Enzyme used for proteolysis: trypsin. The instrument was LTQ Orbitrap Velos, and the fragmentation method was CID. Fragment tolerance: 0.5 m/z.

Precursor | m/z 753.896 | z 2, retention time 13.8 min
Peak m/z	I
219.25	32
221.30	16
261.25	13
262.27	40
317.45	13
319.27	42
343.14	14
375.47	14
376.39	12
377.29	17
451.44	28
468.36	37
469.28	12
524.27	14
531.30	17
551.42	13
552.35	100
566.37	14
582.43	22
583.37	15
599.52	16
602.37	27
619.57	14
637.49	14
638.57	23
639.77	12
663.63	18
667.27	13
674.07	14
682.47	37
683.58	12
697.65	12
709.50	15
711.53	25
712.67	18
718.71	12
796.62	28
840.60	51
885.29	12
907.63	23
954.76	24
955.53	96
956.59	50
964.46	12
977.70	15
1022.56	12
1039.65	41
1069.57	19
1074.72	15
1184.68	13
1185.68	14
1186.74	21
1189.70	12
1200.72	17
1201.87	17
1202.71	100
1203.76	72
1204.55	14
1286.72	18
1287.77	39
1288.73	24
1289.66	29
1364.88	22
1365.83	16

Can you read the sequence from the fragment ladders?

For precursor m/z 753.896 and charge 2+: neutral mass 1505.777 Da.

Stepping through the y ions from the C-terminus, beginning from water plus a proton (19.018):
y1 451.44: +432.42 = K(+304.21)
y2 552.35: +100.91 = T
y4 796.62: +244.27 = possibly D + E, or F + P, or L/I + M, or M(+15.99) + P (order not shown)
y6 1039.65: +243.03 = possibly D + Q, or E + N, or G + W, or R + S (order not shown)
Last y ion to whole peptide (MH+): 467.13 = Y with the terminal +304.21

From the N-terminus, the b series, with one proton (1.007) as its origin:
b1 468.36: +467.35 = Y with the terminal +304.21
b2 582.43: +114.07 = N
b3 711.53: +129.10 = E
b4 840.60: +129.07 = E
b5 955.53: +114.93 = D
The whole peptide (MH+ - H2O) lies 533.24 above the last b ion, matching possibly K(+304.21) + T (order not shown)

The match is the peptide [iTRAQ8plex]-YNEEDTK[iTRAQ8plex]. Its calculated mass is 1505.782 Da.

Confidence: confident, 99%
Explained peaks: {"451.44": "y1", "468.36": "b1", "469.28": "b1 isotope", "552.35": "y2", "582.43": "b2", "711.53": "b3", "796.62": "y4", "840.60": "b4", "907.63": "y5-H2O", "955.53": "b5", "956.59": "b5 isotope", "1022.56": "y6-NH3", "1039.65": "y6"}